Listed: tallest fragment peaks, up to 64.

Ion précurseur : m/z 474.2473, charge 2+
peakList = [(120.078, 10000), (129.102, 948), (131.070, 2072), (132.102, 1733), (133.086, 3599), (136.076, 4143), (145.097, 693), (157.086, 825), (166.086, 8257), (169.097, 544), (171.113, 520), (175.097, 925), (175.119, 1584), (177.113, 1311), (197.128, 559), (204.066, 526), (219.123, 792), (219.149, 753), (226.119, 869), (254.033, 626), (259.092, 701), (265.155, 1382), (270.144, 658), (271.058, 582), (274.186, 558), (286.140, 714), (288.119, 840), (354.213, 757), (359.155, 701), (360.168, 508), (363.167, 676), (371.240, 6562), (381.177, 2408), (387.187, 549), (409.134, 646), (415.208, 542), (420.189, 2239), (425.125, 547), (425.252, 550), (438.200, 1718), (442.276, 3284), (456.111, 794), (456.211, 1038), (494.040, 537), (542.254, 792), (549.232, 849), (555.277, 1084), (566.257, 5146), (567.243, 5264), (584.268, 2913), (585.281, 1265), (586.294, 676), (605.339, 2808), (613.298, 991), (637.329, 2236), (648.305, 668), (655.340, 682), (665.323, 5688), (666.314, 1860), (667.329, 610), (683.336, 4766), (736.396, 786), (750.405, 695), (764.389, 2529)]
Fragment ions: y1 +F = 166.086, y2 +V = 265.155, b2 +QP = 226.119, b6 = 584.268, b7 +V = 683.336, b4-NH3 = 381.177, b5-NH3 = 438.200, b6-H2O = 566.257, b6-NH3 = 567.243, b7-H2O = 665.323, b7-NH3 = 666.314, b8-H2O = 764.389, a7 = 655.340, internal-PAT = 270.144, internal-GEV = 286.140, internal-TGE = 288.119, internal-ATGE = 359.155, internal-TGEV = 387.187, internal-PATGE = 456.211, internal-PATGEV = 555.277
Best candidate: QPATGEVVF (99%)
Calculated mass: 946.4760 Da
Precursor error: +4.3 ppm
Cleavages seen: 4 of 8
Species: Homo sapiens
Order not shown by the fragments: Q1-P2, A3-E6

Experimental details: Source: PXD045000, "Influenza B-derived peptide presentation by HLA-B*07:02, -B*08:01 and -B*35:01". The material is from Homo sapiens. Sample details: strain: C1R.B*35:01; material: B-lymphoblastoid cells; genotype: transfected with HLA-B*35:01; treatment: uninfected; extract: HLA class I peptides immunopurified with W6/32 antibody; fraction: pool 8. No protease was added before measurement. The instrument used was Q Exactive.